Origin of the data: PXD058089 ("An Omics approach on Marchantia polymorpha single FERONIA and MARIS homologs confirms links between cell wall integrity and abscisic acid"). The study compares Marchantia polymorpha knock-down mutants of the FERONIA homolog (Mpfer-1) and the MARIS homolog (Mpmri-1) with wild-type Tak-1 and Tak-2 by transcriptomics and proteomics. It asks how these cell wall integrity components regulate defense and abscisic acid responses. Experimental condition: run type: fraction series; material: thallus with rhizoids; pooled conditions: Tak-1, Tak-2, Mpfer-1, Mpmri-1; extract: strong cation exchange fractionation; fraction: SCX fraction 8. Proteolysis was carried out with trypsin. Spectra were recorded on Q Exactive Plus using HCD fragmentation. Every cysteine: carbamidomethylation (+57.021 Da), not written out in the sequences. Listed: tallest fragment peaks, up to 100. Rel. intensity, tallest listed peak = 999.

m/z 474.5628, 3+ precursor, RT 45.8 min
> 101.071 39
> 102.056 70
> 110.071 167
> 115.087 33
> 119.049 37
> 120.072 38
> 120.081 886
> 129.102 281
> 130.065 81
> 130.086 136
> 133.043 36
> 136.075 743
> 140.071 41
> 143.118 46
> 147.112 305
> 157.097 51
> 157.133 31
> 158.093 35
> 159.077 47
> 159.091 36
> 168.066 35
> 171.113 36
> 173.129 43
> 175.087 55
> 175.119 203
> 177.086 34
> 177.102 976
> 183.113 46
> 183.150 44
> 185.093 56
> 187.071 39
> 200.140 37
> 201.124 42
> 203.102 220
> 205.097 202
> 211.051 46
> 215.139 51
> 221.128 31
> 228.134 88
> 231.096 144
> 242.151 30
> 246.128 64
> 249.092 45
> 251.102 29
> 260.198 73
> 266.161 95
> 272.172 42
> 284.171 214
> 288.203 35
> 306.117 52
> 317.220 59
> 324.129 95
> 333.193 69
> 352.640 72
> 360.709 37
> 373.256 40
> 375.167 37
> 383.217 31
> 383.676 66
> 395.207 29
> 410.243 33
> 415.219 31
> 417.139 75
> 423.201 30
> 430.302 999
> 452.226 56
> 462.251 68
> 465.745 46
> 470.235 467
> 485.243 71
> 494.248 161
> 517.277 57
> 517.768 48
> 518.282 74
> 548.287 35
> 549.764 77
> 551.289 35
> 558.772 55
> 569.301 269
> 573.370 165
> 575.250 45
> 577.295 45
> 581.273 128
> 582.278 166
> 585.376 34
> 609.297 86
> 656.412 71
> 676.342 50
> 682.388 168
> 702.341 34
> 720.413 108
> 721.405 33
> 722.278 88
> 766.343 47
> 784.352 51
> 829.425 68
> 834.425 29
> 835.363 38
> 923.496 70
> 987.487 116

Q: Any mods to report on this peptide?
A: Yes. On the peptide: oxidation on M7.

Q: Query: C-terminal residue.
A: Lysine, i.e. K.

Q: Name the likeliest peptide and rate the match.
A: GFTEGTM[+15.9949]LVGEHK
Certainty: very high, 99%

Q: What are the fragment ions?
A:
102.06 imm. E
110.07 imm. H
120.08 imm. F
129.10 y1-H2O
130.09 y1-NH3
147.11 y1
157.10 int VG
159.08 int GT
177.10 a2
187.07 int EG
203.10 int TE-CO
205.10 b2
231.10 int TE
249.09 int TM[+15.9949]
266.16 y2-H2O
284.17 y2
306.12 int GEH-H2O
324.13 int GEH
383.22 y7-CH4SO++
395.21 y3-H2O
415.22 y7++
423.20 int VGEH
452.23 y4-H2O
462.25 y9-CH4SO++
465.75 y8++
470.24 y4
485.24 y9-H2O++
494.25 y9++
549.76 y10-H2O++
551.29 y5-H2O
558.77 y10++
569.30 y5
575.25 b6-H2O
577.30 y11-CH4SO++
609.30 y11++
682.39 y6
722.28 b7-H2O
829.43 y7
835.36 b8-H2O
923.50 y9-CH4SO
987.49 y9

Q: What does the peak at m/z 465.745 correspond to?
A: The ion y8++ accounts for m/z 465.745: the last 8 residues (TMLVGEHK), charge 2+.

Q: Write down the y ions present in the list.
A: y1, y2, y4, y5, y6, y7, y8, y9, y10 and y11.

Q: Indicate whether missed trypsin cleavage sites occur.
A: No missed cleavages.

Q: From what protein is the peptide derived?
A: leucine--tRNA ligase (AXG93_2423s1010, A0A176VR86), residues 499 to 511; the same sequence is also encoded elsewhere (other genes: 1).